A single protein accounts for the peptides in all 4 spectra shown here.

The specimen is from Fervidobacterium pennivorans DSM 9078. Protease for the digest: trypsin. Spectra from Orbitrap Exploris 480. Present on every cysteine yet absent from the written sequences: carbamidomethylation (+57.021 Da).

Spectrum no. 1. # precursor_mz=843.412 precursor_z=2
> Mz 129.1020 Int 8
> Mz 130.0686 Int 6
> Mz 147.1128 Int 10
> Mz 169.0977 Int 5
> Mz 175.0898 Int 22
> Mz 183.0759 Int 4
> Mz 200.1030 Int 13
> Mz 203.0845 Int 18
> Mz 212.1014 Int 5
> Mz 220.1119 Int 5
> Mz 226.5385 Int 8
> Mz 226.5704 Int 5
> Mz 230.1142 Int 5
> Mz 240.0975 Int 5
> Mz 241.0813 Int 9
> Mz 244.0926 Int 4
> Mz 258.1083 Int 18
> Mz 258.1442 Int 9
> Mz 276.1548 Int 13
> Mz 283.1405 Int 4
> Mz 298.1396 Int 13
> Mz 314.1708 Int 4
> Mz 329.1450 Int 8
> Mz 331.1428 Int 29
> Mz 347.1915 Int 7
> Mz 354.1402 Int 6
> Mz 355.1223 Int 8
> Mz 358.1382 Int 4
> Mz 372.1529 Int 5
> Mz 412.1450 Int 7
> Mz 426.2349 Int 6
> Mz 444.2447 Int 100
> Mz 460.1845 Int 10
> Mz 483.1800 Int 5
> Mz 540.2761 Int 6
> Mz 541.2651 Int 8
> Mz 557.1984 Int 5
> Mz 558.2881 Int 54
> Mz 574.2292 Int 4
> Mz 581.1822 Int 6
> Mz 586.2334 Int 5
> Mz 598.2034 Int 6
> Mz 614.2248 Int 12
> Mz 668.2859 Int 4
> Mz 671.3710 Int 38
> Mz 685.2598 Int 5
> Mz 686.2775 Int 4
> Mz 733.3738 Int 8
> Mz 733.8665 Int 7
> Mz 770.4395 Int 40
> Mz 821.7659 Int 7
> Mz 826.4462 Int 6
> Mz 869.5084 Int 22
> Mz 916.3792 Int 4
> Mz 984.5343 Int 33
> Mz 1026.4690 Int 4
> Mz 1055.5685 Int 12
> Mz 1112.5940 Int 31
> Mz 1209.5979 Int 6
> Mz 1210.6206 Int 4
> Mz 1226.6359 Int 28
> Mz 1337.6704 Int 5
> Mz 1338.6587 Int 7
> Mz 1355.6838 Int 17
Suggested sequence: MAQENGADVVINPAEK (99%)
Fragment annotation:
> Mz 129.1020 Int 8 y1-H2O
> Mz 130.0686 Int 6 n/a
> Mz 147.1128 Int 10 y1
> Mz 169.0977 Int 5 internal PA
> Mz 175.0898 Int 22 a2
> Mz 183.0759 Int 4 n/a
> Mz 200.1030 Int 13 internal AQ
> Mz 203.0845 Int 18 b2
> Mz 212.1014 Int 5 internal NP
> Mz 220.1119 Int 5 n/a
> Mz 226.5385 Int 8 n/a
> Mz 226.5704 Int 5 n/a
> Mz 230.1142 Int 5 internal QE-CO
> Mz 240.0975 Int 5 internal QE-H2O
> Mz 241.0813 Int 9 n/a
> Mz 244.0926 Int 4 internal EN
> Mz 258.1083 Int 18 internal QE
> Mz 258.1442 Int 9 y2-H2O
> Mz 276.1548 Int 13 y2
> Mz 283.1405 Int 4 internal NPA
> Mz 298.1396 Int 13 internal PAE
> Mz 314.1708 Int 4 internal DVV
> Mz 329.1450 Int 8 internal AQE
> Mz 331.1428 Int 29 b3
> Mz 347.1915 Int 7 y3
> Mz 354.1402 Int 6 internal QEN-H2O
> Mz 355.1223 Int 8 n/a
> Mz 358.1382 Int 4 internal NGAD
> Mz 372.1529 Int 5 internal QEN
> Mz 412.1450 Int 7 n/a
> Mz 426.2349 Int 6 y4-H2O
> Mz 444.2447 Int 100 y4
> Mz 460.1845 Int 10 b4
> Mz 483.1800 Int 5 n/a
> Mz 540.2761 Int 6 y5-H2O
> Mz 541.2651 Int 8 y5-NH3
> Mz 557.1984 Int 5 b5-NH3
> Mz 558.2881 Int 54 y5
> Mz 574.2292 Int 4 b5
> Mz 581.1822 Int 6 n/a
> Mz 586.2334 Int 5 n/a
> Mz 598.2034 Int 6 n/a
> Mz 614.2248 Int 12 b6-NH3
> Mz 668.2859 Int 4 n/a
> Mz 671.3710 Int 38 y6
> Mz 685.2598 Int 5 b7-NH3
> Mz 686.2775 Int 4 n/a
> Mz 733.3738 Int 8 y14-H2O^2+
> Mz 733.8665 Int 7 n/a
> Mz 770.4395 Int 40 y7
> Mz 821.7659 Int 7 n/a
> Mz 826.4462 Int 6 n/a
> Mz 869.5084 Int 22 y8
> Mz 916.3792 Int 4 b9
> Mz 984.5343 Int 33 y9
> Mz 1026.4690 Int 4 n/a
> Mz 1055.5685 Int 12 y10
> Mz 1112.5940 Int 31 y11
> Mz 1209.5979 Int 6 y12-NH3
> Mz 1210.6206 Int 4 n/a
> Mz 1226.6359 Int 28 y12
> Mz 1337.6704 Int 5 y13-H2O
> Mz 1338.6587 Int 7 y13-NH3
> Mz 1355.6838 Int 17 y13

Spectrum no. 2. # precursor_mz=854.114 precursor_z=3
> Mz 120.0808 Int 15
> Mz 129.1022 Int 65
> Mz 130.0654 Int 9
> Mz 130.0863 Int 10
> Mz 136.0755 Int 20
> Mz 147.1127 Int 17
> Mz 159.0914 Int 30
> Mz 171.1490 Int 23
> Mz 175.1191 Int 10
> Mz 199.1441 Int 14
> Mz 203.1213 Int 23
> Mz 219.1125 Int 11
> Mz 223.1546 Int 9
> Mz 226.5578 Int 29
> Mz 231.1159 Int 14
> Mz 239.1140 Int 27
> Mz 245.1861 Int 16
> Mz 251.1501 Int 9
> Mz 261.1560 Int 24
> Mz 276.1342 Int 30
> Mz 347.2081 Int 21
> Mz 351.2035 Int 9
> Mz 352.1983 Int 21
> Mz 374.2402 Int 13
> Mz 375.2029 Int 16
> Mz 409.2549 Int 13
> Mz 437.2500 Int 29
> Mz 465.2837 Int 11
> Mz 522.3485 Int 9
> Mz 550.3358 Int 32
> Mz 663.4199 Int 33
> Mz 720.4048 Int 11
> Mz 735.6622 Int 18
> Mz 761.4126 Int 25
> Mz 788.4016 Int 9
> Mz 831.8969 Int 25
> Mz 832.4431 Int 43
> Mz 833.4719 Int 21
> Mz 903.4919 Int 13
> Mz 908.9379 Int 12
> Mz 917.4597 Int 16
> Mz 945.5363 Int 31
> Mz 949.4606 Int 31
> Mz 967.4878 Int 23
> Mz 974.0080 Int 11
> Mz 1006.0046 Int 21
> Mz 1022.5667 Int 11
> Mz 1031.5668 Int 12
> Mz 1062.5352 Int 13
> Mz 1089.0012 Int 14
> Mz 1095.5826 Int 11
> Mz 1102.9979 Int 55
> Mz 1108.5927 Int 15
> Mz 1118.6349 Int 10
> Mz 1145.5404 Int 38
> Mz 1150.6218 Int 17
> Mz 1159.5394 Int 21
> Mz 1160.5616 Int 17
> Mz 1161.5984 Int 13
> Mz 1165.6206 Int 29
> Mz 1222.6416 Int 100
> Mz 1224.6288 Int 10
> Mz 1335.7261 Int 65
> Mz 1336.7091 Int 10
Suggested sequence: VVTHILPFDQWEKGFELM[+15.9949]LNK (99%)
Fragment annotation:
> Mz 120.0808 Int 15 F immonium
> Mz 129.1022 Int 65 y1-H2O
> Mz 130.0654 Int 9 n/a
> Mz 130.0863 Int 10 y1-NH3
> Mz 136.0755 Int 20 n/a
> Mz 147.1127 Int 17 y1
> Mz 159.0914 Int 30 W immonium
> Mz 171.1490 Int 23 a2
> Mz 175.1191 Int 10 n/a
> Mz 199.1441 Int 14 b2
> Mz 203.1213 Int 23 n/a
> Mz 219.1125 Int 11 n/a
> Mz 223.1546 Int 9 n/a
> Mz 226.5578 Int 29 n/a
> Mz 231.1159 Int 14 n/a
> Mz 239.1140 Int 27 n/a
> Mz 245.1861 Int 16 n/a
> Mz 251.1501 Int 9 n/a
> Mz 261.1560 Int 24 y2
> Mz 276.1342 Int 30 n/a
> Mz 347.2081 Int 21 n/a
> Mz 351.2035 Int 9 n/a
> Mz 352.1983 Int 21 internal THI
> Mz 374.2402 Int 13 y3
> Mz 375.2029 Int 16 n/a
> Mz 409.2549 Int 13 a4
> Mz 437.2500 Int 29 b4
> Mz 465.2837 Int 11 internal THIL
> Mz 522.3485 Int 9 n/a
> Mz 550.3358 Int 32 b5
> Mz 663.4199 Int 33 b6
> Mz 720.4048 Int 11 n/a
> Mz 735.6622 Int 18 n/a
> Mz 761.4126 Int 25 n/a
> Mz 788.4016 Int 9 n/a
> Mz 831.8969 Int 25 n/a
> Mz 832.4431 Int 43 n/a
> Mz 833.4719 Int 21 n/a
> Mz 903.4919 Int 13 y8-CH4SO
> Mz 908.9379 Int 12 n/a
> Mz 917.4597 Int 16 y15-CH4SO^2+
> Mz 945.5363 Int 31 n/a
> Mz 949.4606 Int 31 y15^2+
> Mz 967.4878 Int 23 y8
> Mz 974.0080 Int 11 y16-CH4SO^2+
> Mz 1006.0046 Int 21 y16^2+
> Mz 1022.5667 Int 11 b9
> Mz 1031.5668 Int 12 n/a
> Mz 1062.5352 Int 13 y17^2+
> Mz 1089.0012 Int 14 n/a
> Mz 1095.5826 Int 11 y9
> Mz 1102.9979 Int 55 n/a
> Mz 1108.5927 Int 15 n/a
> Mz 1118.6349 Int 10 n/a
> Mz 1145.5404 Int 38 n/a
> Mz 1150.6218 Int 17 b10
> Mz 1159.5394 Int 21 n/a
> Mz 1160.5616 Int 17 n/a
> Mz 1161.5984 Int 13 n/a
> Mz 1165.6206 Int 29 n/a
> Mz 1222.6416 Int 100 n/a
> Mz 1224.6288 Int 10 y10
> Mz 1335.7261 Int 65 n/a
> Mz 1336.7091 Int 10 b11

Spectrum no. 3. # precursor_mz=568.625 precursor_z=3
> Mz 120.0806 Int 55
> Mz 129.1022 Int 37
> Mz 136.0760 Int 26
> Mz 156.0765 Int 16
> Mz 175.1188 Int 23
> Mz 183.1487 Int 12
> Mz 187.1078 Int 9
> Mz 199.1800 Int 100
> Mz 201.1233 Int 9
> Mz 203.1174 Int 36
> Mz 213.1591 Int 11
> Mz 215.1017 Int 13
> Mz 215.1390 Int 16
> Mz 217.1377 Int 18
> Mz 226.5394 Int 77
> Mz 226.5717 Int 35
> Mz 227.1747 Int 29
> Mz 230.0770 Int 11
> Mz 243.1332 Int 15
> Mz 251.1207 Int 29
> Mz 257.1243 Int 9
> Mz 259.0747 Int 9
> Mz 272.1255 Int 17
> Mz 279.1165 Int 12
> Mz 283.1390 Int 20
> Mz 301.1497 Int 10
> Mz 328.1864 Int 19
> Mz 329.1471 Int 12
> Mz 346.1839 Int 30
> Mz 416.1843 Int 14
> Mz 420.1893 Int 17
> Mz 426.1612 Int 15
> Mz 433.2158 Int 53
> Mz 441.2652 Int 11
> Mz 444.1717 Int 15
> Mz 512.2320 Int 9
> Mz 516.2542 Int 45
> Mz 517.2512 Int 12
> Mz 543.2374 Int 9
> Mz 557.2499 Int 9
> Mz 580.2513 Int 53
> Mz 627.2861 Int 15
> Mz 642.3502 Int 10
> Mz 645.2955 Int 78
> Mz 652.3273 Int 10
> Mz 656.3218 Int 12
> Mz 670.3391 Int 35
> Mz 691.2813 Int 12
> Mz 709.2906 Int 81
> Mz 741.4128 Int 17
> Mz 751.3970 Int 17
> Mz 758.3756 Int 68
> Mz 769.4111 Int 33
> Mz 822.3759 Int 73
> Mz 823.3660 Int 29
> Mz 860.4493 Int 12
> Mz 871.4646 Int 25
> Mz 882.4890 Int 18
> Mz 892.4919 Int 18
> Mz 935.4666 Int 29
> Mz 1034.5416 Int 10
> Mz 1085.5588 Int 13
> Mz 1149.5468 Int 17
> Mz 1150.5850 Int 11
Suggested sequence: LLGDGVDVLLEM[+15.9949]SGNR (99%)
Fragment annotation:
> Mz 120.0806 Int 55 n/a
> Mz 129.1022 Int 37 n/a
> Mz 136.0760 Int 26 n/a
> Mz 156.0765 Int 16 n/a
> Mz 175.1188 Int 23 y1
> Mz 183.1487 Int 12 n/a
> Mz 187.1078 Int 9 n/a
> Mz 199.1800 Int 100 a2
> Mz 201.1233 Int 9 n/a
> Mz 203.1174 Int 36 n/a
> Mz 213.1591 Int 11 n/a
> Mz 215.1017 Int 13 n/a
> Mz 215.1390 Int 16 n/a
> Mz 217.1377 Int 18 n/a
> Mz 226.5394 Int 77 n/a
> Mz 226.5717 Int 35 n/a
> Mz 227.1747 Int 29 b2
> Mz 230.0770 Int 11 internal GDG
> Mz 243.1332 Int 15 n/a
> Mz 251.1207 Int 29 n/a
> Mz 257.1243 Int 9 n/a
> Mz 259.0747 Int 9 n/a
> Mz 272.1255 Int 17 internal DGV
> Mz 279.1165 Int 12 n/a
> Mz 283.1390 Int 20 n/a
> Mz 301.1497 Int 10 n/a
> Mz 328.1864 Int 19 internal DVL
> Mz 329.1471 Int 12 internal GDGV
> Mz 346.1839 Int 30 y3
> Mz 416.1843 Int 14 y4-NH3
> Mz 420.1893 Int 17 n/a
> Mz 426.1612 Int 15 n/a
> Mz 433.2158 Int 53 y4
> Mz 441.2652 Int 11 n/a
> Mz 444.1717 Int 15 n/a
> Mz 512.2320 Int 9 n/a
> Mz 516.2542 Int 45 y5-CH4SO
> Mz 517.2512 Int 12 n/a
> Mz 543.2374 Int 9 n/a
> Mz 557.2499 Int 9 n/a
> Mz 580.2513 Int 53 y5
> Mz 627.2861 Int 15 n/a
> Mz 642.3502 Int 10 n/a
> Mz 645.2955 Int 78 y6-CH4SO
> Mz 652.3273 Int 10 b7-H2O
> Mz 656.3218 Int 12 n/a
> Mz 670.3391 Int 35 b7
> Mz 691.2813 Int 12 y6-H2O
> Mz 709.2906 Int 81 y6
> Mz 741.4128 Int 17 a8
> Mz 751.3970 Int 17 b8-H2O
> Mz 758.3756 Int 68 y7-CH4SO
> Mz 769.4111 Int 33 b8
> Mz 822.3759 Int 73 y7
> Mz 823.3660 Int 29 n/a
> Mz 860.4493 Int 12 n/a
> Mz 871.4646 Int 25 y8-CH4SO
> Mz 882.4890 Int 18 b9
> Mz 892.4919 Int 18 n/a
> Mz 935.4666 Int 29 y8
> Mz 1034.5416 Int 10 y9
> Mz 1085.5588 Int 13 y10-CH4SO
> Mz 1149.5468 Int 17 y10
> Mz 1150.5850 Int 11 n/a

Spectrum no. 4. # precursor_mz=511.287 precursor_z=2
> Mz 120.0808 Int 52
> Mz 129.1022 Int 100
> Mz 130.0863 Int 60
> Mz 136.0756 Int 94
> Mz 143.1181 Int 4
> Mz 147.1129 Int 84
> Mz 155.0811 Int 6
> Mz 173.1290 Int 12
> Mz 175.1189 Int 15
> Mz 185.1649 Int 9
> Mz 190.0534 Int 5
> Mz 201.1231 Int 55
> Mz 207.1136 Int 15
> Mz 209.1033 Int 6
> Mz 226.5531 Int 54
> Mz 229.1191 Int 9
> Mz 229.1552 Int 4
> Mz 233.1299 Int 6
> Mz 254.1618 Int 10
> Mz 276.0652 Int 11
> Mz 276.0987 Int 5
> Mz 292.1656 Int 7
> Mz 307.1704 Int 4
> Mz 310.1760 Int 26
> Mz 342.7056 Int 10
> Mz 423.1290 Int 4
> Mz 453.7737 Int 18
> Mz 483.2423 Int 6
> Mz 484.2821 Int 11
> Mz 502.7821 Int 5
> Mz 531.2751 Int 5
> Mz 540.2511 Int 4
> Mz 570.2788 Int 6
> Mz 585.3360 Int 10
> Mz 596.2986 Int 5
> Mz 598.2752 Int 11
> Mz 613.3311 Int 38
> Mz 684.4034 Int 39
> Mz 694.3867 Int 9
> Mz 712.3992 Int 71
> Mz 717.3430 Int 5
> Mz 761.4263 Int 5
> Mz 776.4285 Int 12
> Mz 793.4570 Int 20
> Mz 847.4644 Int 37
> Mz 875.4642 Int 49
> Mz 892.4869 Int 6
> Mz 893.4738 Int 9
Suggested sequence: DLVREVYK (99%)
Fragment annotation:
> Mz 120.0808 Int 52 n/a
> Mz 129.1022 Int 100 y1-H2O
> Mz 130.0863 Int 60 y1-NH3
> Mz 136.0756 Int 94 Y immonium
> Mz 143.1181 Int 4 n/a
> Mz 147.1129 Int 84 y1
> Mz 155.0811 Int 6 n/a
> Mz 173.1290 Int 12 n/a
> Mz 175.1189 Int 15 n/a
> Mz 185.1649 Int 9 n/a
> Mz 190.0534 Int 5 n/a
> Mz 201.1231 Int 55 a2
> Mz 207.1136 Int 15 n/a
> Mz 209.1033 Int 6 n/a
> Mz 226.5531 Int 54 n/a
> Mz 229.1191 Int 9 b2
> Mz 229.1552 Int 4 n/a
> Mz 233.1299 Int 6 n/a
> Mz 254.1618 Int 10 n/a
> Mz 276.0652 Int 11 n/a
> Mz 276.0987 Int 5 n/a
> Mz 292.1656 Int 7 y2-H2O
> Mz 307.1704 Int 4 b5^2+
> Mz 310.1760 Int 26 y2
> Mz 342.7056 Int 10 n/a
> Mz 423.1290 Int 4 n/a
> Mz 453.7737 Int 18 y7^2+
> Mz 483.2423 Int 6 n/a
> Mz 484.2821 Int 11 n/a
> Mz 502.7821 Int 5 n/a
> Mz 531.2751 Int 5 n/a
> Mz 540.2511 Int 4 n/a
> Mz 570.2788 Int 6 n/a
> Mz 585.3360 Int 10 a5
> Mz 596.2986 Int 5 b5-NH3
> Mz 598.2752 Int 11 n/a
> Mz 613.3311 Int 38 b5
> Mz 684.4034 Int 39 a6
> Mz 694.3867 Int 9 y5
> Mz 712.3992 Int 71 b6
> Mz 717.3430 Int 5 n/a
> Mz 761.4263 Int 5 n/a
> Mz 776.4285 Int 12 y6-NH3
> Mz 793.4570 Int 20 y6
> Mz 847.4644 Int 37 a7
> Mz 875.4642 Int 49 b7
> Mz 892.4869 Int 6 n/a
> Mz 893.4738 Int 9 n/a

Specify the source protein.
Theronine dehydrogenase-like Zn-dependent dehydrogenase (Ferpe_1637, H9UDV2).

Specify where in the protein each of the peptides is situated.
MAQENGADVVINPAEK (215-230), DLVREVYK (231-238), LLGDGVDVLLEMSGNR (239-254), VVTHILPFDQWEKGFELMLNK (324-344).

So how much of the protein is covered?
Sequence coverage: 61/354 residues, 17%.